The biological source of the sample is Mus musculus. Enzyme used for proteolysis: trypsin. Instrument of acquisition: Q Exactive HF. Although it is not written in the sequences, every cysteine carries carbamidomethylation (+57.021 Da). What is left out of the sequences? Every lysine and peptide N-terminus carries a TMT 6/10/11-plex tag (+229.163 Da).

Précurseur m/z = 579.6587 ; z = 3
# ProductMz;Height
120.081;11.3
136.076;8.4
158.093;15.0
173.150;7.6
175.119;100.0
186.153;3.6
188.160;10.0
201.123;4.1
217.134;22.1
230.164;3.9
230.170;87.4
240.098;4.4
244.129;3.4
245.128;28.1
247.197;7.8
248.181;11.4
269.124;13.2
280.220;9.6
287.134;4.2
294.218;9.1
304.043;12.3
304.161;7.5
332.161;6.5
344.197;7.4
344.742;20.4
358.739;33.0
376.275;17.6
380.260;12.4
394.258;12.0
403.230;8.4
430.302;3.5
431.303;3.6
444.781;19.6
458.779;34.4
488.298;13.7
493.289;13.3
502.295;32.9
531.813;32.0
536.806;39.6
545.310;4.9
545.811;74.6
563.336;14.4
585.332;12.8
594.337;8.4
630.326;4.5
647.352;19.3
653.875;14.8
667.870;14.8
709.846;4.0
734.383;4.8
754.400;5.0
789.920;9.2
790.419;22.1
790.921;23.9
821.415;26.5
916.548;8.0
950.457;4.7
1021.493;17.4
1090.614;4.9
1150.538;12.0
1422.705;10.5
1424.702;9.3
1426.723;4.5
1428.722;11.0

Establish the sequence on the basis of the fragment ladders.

For the precursor at m/z 579.6587 in charge state 3+, the neutral mass is 1735.954 Da.

y series | from C-terminus | start H2O + H+ (19.018):
y1 175.119: +156.101 = R
y2 304.161: +129.042 = E
y3 403.230: +99.069 = V
y5 647.352: +244.122 = perhaps F + P, or L/I + M (order unknown)
y6 734.383: +87.031 = S
y7 821.415: +87.032 = S
y8 950.457: +129.042 = E
y9 1021.493: +71.036 = A
y10 1150.538: +129.045 = E
Spacing between the final y ion and MH+: 586.42 = K(+229.16) with the terminal +229.16

For the b series, read from the N-terminus and start from a proton (1.007):
b? 916.548: +915.541 = residues not identified by this step
b? 1090.614: +174.066 = perhaps S + S

So far the sequence reads KEAESS<244.122>VER, with masses in place of the unread parts.

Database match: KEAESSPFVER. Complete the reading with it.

244.122 Da is PF, whose residues add up to 244.121.
Its calculated mass is 1735.951 Da, and the precursor gives 1735.954.

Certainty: 99%
Peak identities:
- 175.12: y(1) +R
- 304.16: y(2) +E
- 403.23: y(3) +V
- 647.35: y(5) +PF
- 734.38: y(6) +S
- 821.42: y(7) +S
- 950.46: y(8) +E
- 1021.49: y(9) +A
- 1150.54: y(10) +E
- 294.22: b(1)++ +K
- 358.74: b(2)++ +E
- 394.26: b(3)++ +A
- 916.55: b(4) +E
- 458.78: b(4)++
- 502.30: b(5)++ +S
- 1090.61: b(6) +S
- 545.81: b(6)++
- 594.34: b(7)++ +P
- 667.87: b(8)++ +F
- 158.09: y(1)-NH3
- 287.13: y(2)-NH3
- 630.33: y(5)-NH3
- 493.29: b(5)-H2O++
- 536.81: b(6)-H2O++
- 585.33: b(7)-H2O++
- 217.13: int(PF-CO)
- 245.13: int(PF)
- 332.16: int(SPF)
- 344.20: int(PFV)
- 120.08: immonium F
- 230.17: cleaved tag